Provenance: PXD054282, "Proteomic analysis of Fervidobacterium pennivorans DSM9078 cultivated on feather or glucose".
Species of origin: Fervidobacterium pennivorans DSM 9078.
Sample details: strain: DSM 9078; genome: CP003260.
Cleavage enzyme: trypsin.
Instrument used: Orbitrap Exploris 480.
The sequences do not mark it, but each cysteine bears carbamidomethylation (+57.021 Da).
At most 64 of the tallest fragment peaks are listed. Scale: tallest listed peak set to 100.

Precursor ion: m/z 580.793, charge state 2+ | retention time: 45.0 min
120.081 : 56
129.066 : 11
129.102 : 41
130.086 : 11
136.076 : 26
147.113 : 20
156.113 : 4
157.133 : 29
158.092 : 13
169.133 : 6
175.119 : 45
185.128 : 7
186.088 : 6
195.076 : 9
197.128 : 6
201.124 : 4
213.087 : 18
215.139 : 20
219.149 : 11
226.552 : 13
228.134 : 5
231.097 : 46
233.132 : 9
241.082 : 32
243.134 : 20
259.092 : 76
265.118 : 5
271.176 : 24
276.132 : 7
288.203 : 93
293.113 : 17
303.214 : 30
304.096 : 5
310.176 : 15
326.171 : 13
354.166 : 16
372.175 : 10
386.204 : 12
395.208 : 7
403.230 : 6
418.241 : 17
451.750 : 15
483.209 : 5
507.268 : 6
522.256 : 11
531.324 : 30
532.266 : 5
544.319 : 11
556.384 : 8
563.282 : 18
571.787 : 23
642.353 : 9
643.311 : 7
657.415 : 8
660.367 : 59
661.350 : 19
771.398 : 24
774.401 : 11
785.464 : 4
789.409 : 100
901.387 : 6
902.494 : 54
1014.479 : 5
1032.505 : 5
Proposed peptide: EEIEEIDRK - 0.99
Modified residues: none
Formula: C48H81N13O20
Calculated mass: 1159.5721 Da
Matched intensity: 54%
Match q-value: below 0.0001
Protein match: PAS domain S-box (Ferpe_1899, H9UEK5)
Residues: 57-65
Protein's organism: Fervidobacterium pennivorans
Neutral mass: 1159.571 Da
Peak annotations: 129.102 -> y1-H2O+; 130.086 -> y1-NH3+; 147.113 -> y1+; 215.139 -> int EI-CO; 231.097 -> a2+; 241.082 -> b2-H2O+; 243.134 -> int EI; 259.092 -> b2+; 303.214 -> y2+; 354.166 -> b3-H2O+; 372.175 -> b3+; 386.204 -> y6-H2O++; 395.208 -> y6++; 418.241 -> y3+; 451.750 -> y7++; 483.209 -> b4-H2O+; 507.268 -> y8-H2O++; 531.324 -> y4+; 571.787 -> precursor-H2O++; 642.353 -> y5-H2O+; 660.367 -> y5+; 771.398 -> y6-H2O+; 789.409 -> y6+; 902.494 -> y7+; 1014.479 -> b8+